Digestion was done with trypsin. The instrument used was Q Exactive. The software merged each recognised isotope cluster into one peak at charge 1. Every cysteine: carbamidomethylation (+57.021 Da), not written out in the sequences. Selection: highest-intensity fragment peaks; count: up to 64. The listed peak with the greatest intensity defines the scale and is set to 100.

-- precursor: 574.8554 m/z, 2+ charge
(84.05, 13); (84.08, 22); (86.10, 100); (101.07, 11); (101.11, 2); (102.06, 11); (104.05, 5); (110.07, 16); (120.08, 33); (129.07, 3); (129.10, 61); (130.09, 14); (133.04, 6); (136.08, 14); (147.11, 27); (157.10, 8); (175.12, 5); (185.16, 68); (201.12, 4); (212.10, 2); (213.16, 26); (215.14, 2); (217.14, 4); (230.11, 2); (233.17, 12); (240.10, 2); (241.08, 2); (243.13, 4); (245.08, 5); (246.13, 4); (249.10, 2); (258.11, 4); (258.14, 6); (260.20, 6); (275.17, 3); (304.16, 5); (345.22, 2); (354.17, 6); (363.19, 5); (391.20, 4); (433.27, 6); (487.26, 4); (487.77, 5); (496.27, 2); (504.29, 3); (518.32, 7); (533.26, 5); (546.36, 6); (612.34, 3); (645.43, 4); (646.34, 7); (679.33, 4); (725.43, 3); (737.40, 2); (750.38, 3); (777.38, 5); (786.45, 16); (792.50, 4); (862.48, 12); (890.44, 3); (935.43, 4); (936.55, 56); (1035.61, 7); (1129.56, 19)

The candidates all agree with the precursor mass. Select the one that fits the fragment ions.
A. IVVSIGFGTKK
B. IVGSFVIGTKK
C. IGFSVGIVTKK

Answer: B, IVGSFVIGTKK.

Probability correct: 99%
Identified fragments:
Imm-K-NH3: 84.08
Imm-L/I: 86.10
Imm-K: 101.11
Imm-F: 120.08
y1-H2O: 129.10
y1-NH3: 130.09
y1: 147.11
int(VG): 157.10
a2: 185.16
b2: 213.16
int(VGSF): 391.20
y4: 433.27
b5: 504.29
y10++: 518.32
y5: 546.36
y6: 645.43
y7: 792.50
y9: 936.55
y10: 1035.61